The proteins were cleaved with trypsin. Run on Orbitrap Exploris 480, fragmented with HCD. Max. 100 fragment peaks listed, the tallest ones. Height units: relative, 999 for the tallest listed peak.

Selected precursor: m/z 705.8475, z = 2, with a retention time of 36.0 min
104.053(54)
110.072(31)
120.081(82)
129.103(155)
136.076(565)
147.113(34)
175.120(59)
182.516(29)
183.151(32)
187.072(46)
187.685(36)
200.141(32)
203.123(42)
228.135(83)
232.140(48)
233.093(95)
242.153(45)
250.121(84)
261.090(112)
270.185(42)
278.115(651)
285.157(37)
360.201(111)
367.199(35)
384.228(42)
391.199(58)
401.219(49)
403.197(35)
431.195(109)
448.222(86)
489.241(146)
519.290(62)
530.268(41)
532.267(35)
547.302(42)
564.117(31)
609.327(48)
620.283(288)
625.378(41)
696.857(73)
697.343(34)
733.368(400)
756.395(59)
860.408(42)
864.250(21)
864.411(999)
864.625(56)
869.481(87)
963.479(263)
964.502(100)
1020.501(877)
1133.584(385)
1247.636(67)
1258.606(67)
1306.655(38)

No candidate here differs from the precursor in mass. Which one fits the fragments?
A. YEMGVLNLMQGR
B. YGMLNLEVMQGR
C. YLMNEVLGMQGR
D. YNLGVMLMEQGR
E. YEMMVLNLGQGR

(D)
Match counts for b and y ions: 4 for A, 4 for B, 4 for C, 14 for D and 4 for E.

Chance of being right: 0.99
Explained peaks: 104.053 immonium M, 136.076 immonium Y, 175.120 y1+, 200.141 NL-CO internal, 228.135 NL internal, 232.140 y2+, 250.121 a2+, 261.090 b2-NH3+, 278.115 b2+, 285.157 NLG internal, 360.201 y3+, 384.228 NLGV internal, 391.199 b3+, 431.195 b4-NH3+, 448.222 b4+, 489.241 y4+, 530.268 b5-NH3+, 620.283 y5+, 697.343 p-NH3++, 733.368 y6+, 864.411 y7+, 963.479 y8+, 1020.501 y9+, 1133.584 y10+, 1247.636 y11+